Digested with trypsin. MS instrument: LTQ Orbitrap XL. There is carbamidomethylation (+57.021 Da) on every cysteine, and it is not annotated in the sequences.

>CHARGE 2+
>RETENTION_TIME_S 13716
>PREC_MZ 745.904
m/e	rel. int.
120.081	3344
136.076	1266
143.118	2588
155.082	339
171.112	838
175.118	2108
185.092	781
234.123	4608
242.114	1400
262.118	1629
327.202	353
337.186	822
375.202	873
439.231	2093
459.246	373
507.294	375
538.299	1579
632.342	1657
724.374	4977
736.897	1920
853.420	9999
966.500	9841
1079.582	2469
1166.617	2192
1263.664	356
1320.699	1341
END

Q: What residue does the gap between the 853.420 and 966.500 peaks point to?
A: Difference 113.080, in line with leucine or isoleucine (L/I) (residue mass 113.084).

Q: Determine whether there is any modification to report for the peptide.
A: Nope.

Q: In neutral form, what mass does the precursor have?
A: 1489.793 Da, i.e. (m/z − 1.00728) × 2.

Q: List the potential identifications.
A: GLGPSLIEWVTYR
Confidence: almost certain, 99%

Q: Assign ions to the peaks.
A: 136.076 immonium Y, 143.118 a2, 155.082 internal-GP, 171.112 b2, 175.118 y1, 185.092 internal-PS, 242.114 internal-GPS, 439.231 y3, 507.294 b6-H2O, 538.299 y4, 632.342 y10^2, 724.374 y5, 736.897 parent-H2O^2, 853.420 y6, 966.500 y7, 1079.582 y8, 1166.617 y9, 1263.664 y10, 1320.699 y11

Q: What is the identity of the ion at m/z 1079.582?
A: For m/z 1079.582, the assignment is y8: the last 8 residues (LIEWVTYR), charge 1+.